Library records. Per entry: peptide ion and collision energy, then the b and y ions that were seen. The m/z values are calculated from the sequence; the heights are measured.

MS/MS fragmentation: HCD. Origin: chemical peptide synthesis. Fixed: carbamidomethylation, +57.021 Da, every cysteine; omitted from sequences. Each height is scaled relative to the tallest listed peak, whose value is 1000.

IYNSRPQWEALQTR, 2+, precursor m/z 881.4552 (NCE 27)
175.119: 294 (y(1))
276.167: 80 (y(2))
277.155: 74 (b(2))
391.198: 69 (b(3))
588.346: 468 (y(5))
623.304: 120 (b(10)^2)
634.331: 539 (b(5))
717.389: 80 (y(6))
824.913: 72 (y(13)^2)
859.442: 377 (b(7))
903.468: 113 (y(7))
1128.580: 1000 (y(9))
1174.564: 373 (b(9))
1245.601: 85 (b(10))
1358.685: 115 (b(11))
1486.744: 106 (b(12))
1587.791: 131 (b(13))

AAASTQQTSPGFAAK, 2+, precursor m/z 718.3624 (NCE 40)
143.081: 613 (b(2))
147.113: 215 (y(1))
214.119: 283 (b(3))
218.150: 218 (y(2))
289.187: 292 (y(3))
301.151: 87 (b(4))
436.255: 120 (y(4))
493.277: 100 (y(5))
590.330: 1000 (y(6))
677.362: 299 (y(7))
778.409: 297 (y(8))
906.468: 87 (y(9))
1000.469: 29 (b(11))
1034.526: 41 (y(10))
1135.574: 33 (y(11))

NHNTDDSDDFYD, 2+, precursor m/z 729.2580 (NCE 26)
134.045: 15 (y(1))
252.109: 44 (b(2))
297.108: 529 (y(2))
349.130: 5 (b(6)^2)
366.152: 20 (b(3))
392.646: 14 (b(7)^2)
444.177: 23 (y(3))
450.160: 18 (b(8)^2)
467.200: 26 (b(4))
507.673: 158 (b(9)^2)
559.203: 10 (y(4))
581.208: 89 (b(10)^2)
582.227: 44 (b(5))
662.739: 35 (b(11)^2)
697.254: 69 (b(6))
784.286: 36 (b(7))
899.313: 69 (b(8))
1014.340: 614 (b(9))
1161.408: 1000 (b(10))
1324.471: 12 (b(11))